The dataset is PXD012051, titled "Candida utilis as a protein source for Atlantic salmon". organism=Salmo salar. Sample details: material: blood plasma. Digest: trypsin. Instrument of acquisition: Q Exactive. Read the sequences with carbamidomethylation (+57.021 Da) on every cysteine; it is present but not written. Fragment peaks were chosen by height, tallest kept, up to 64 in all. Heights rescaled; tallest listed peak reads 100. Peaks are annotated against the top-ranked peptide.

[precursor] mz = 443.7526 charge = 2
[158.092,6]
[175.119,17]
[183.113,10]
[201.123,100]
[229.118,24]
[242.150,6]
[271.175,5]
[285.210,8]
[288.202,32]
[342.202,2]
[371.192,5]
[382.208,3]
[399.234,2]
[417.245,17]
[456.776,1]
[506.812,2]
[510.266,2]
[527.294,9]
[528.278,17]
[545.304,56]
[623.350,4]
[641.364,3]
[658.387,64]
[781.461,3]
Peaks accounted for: 175.119 [y1 +R] | 288.202 [y2 +L] | 417.245 [y3 +E] | 545.304 [y4 +Q] | 658.387 [y5 +L] | 229.118 [b2 +DL] | 342.202 [b3 +L] | 158.092 [y1-NH3] | 271.175 [y2-NH3] | 399.234 [y3-H2O] | 527.294 [y4-H2O] | 528.278 [y4-NH3] | 641.364 [y5-NH3] | 201.123 [a2] | 242.150 [internal LQ] | 371.192 [internal LQE]
Best match: DLLQELR (99%)
PTMs: none; Explained intensity: 92%; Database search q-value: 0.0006; Observed mass: 885.491 Da; Order taken from the database: D1-L2